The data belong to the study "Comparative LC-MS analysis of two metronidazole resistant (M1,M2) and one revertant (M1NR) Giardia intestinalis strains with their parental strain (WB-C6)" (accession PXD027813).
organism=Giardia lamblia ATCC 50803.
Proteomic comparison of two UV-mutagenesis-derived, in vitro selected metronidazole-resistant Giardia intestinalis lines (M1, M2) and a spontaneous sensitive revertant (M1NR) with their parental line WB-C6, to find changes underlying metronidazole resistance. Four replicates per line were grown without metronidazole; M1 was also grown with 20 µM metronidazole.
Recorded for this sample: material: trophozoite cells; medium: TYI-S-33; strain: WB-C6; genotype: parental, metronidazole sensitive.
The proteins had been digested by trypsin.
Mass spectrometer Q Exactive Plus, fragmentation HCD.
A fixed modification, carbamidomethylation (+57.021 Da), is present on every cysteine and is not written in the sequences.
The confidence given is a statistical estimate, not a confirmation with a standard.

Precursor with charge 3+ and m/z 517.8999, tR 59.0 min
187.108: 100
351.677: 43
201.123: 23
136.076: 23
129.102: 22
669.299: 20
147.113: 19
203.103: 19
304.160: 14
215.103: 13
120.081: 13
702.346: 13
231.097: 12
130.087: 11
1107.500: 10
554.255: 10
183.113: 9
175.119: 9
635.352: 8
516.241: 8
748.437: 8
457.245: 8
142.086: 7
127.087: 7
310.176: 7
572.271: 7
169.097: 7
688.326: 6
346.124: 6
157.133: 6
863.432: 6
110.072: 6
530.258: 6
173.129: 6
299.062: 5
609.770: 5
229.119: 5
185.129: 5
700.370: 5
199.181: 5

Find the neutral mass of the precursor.
Taking the proton mass 1.00728 off the m/z and then multiplying by 3 gives 1550.678 Da.

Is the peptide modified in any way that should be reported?
No reportable modification.

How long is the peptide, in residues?
Length: 12 residues.

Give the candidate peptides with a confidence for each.
1. DVTEDEYKDFYK - 99%

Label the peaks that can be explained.
120.081: imm(F), 129.102: y1-H2O, 130.087: y1-NH3, 136.076: imm(Y), 147.113: y1, 173.129: VT-CO internal, 183.113: VT-H2O internal, 187.108: a2, 201.123: VT internal, 203.103: TE-CO internal, 215.103: b2, 231.097: TE internal, 310.176: y2, 346.124: TED internal, 457.245: y3, 554.255: y8 2+, 572.271: y4, 609.770: y9-H2O 2+, 669.299: y10 2+, 700.370: y5, 863.432: y6, 1107.500: y8
Looks chimeric with: AIHDVVLIATPDER (3+), giving 175.119: y1, 185.129: b2, 304.160: y2, 516.241: y4, 635.352: b6, 688.326: y6, 748.437: b7